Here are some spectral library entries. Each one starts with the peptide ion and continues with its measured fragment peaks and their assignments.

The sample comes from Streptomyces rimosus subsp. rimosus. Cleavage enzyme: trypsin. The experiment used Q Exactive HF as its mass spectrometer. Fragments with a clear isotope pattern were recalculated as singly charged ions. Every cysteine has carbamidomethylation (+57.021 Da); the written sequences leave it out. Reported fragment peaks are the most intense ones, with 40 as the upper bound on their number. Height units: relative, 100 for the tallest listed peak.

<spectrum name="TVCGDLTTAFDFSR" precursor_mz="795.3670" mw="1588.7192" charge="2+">
<MZ>110.072 133.044 173.129 175.120 183.150 201.124 218.060 262.151 282.182 317.194 333.087 353.220 409.221 418.177 452.289 524.249 529.208 559.312 604.826 671.317 742.353 754.464 843.401 944.451 975.452 1013.542 1057.535 1071.586 1119.595 1172.559 1197.638 1229.585 1371.602 1389.617 1546.777 1830.912 1929.985 2085.062 2183.124 2280.177</MZ>
<height>11.1 47.6 100.0 23.6 8.9 30.4 15.8 7.9 12.1 16.4 87.5 16.8 39.3 9.7 9.0 16.9 8.0 9.4 8.1 31.1 32.0 9.9 70.8 94.9 12.0 10.9 48.2 12.2 12.0 23.6 9.1 63.3 11.0 82.5 34.5 77.4 13.2 8.8 31.1 8.5</height>
<label>"" "C(cam) immonium" "a2" "y1" "" "b2" "internal CG" "y2" "" "" "internal CGD" "" "y3" "b4" "" "y4" "" "" "" "y5" "y6" "" "y7" "y8" "" "" "y9" "" "" "y10" "" "y11" "y12-H2O" "y12" "" "" "" "" "" ""</label>
</spectrum>
Conf.: 99%

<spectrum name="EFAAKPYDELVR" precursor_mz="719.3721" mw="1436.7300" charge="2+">
<MZ>101.072 102.055 110.072 120.081 129.103 130.086 136.077 143.118 147.114 158.093 173.129 175.120 191.093 200.140 201.124 223.156 249.124 251.151 259.108 277.119 279.135 302.150 330.146 348.157 364.235 419.194 510.281 516.315 702.340 710.374 751.353 891.460 962.431 1019.559 1090.599 1119.583 1161.625 1190.626 1420.724 1437.735</MZ>
<height>5.4 3.2 16.7 11.3 51.5 3.4 7.9 4.3 5.8 2.9 2.6 20.3 4.8 11.9 3.0 5.6 9.9 7.3 3.6 13.2 11.5 4.3 16.1 18.8 3.6 2.8 4.7 9.2 3.3 4.8 8.7 100.0 3.9 10.3 6.1 3.2 6.7 7.5 5.1 79.7</height>
<label>"" "a1" "" "F immonium" "" "" "Y immonium" "" "" "y1-NH3" "" "y1" "" "internal AK" "" "" "a2" "" "b2-H2O" "b2" "" "" "b3-H2O" "b3" "" "b4" "y8++" "y4" "" "precursor-H2O++" "" "y7" "" "y8" "y9" "" "y10" "" "" "precursor"</label>
</spectrum>
Conf.: 99%